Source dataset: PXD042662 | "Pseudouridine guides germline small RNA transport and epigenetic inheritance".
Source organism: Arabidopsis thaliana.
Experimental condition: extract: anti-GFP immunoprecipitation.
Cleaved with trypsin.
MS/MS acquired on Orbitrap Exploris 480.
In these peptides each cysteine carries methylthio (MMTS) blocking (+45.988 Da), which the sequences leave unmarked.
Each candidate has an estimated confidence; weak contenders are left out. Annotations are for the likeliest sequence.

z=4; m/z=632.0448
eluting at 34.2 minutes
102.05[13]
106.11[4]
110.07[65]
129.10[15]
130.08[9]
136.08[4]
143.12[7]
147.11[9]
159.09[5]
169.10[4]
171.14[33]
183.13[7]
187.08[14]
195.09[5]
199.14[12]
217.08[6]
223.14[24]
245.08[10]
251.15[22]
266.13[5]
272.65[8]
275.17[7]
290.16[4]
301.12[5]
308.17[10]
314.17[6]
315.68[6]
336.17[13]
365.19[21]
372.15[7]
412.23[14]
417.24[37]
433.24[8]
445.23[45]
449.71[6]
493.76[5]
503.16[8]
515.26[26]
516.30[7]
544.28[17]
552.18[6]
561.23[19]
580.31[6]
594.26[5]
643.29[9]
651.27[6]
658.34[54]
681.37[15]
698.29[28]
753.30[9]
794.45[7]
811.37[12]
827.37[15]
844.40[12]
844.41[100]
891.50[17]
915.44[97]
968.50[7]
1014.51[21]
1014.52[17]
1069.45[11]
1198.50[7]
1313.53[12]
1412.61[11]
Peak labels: imm E = 102.05; imm H = 110.07; y1-H2O = 129.10; y1-NH3 = 130.08; y1 = 147.11; GH internal = 195.09; VV internal = 199.14; DE-CO internal = 217.08; DE internal = 245.08; b2 = 251.15; HQ internal = 266.13; b5++ = 272.65; y2 = 275.17; b3-H2O = 290.16; b3 = 308.17; VVD internal = 314.17; b7++ = 365.19; NADA internal = 372.15; y3 = 412.23; a4 = 417.24; b4 = 445.23; b9-NH3++ = 449.71; DEEE internal = 503.16; HCHQ internal = 552.18; y4 = 561.23; b6 = 658.34; y5 = 698.29; y6 = 811.37; b8-NH3 = 827.37; b8 = 844.41; b9 = 915.44; b10 = 1014.52; y8 = 1069.45; y9 = 1198.50; y10 = 1313.53; y11 = 1412.61
Candidate: HLGHVNADAVVVDEEELHCHQK
Certainty: confident, 99%
Lower-ranked matches: none
PTMs: only the fixed ones | Elemental formula: C106H165N33O35S2 | Theoretical neutral mass: 2524.1587 Da | Intensity explained: 71% | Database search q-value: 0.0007 | Residues whose order the peaks leave open: H1-L2